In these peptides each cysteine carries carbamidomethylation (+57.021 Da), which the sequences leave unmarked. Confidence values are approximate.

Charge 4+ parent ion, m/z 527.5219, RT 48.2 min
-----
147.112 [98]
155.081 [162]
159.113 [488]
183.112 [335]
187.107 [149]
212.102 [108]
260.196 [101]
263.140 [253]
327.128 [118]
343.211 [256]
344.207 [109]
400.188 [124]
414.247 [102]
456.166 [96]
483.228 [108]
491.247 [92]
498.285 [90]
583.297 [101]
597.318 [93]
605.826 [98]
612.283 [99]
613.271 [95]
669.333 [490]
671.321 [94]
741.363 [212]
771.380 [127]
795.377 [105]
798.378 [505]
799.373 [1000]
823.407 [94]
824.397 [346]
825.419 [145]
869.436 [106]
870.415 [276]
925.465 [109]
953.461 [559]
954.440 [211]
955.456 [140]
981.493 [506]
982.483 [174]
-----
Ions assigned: 825.42 = b8, 925.47 = y7, 613.27 = b6
Ranking:
  SEPLDAVLIEDELEELHR [0.55]

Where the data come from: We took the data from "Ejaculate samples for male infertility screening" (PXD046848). The sample analysed here came from Homo sapiens. Sample conditions: material: whole ejaculate; clinical group: healthy normozoospermic fertile. Proteins were proteolysed with trypsin. Instrument used: Q Exactive HF.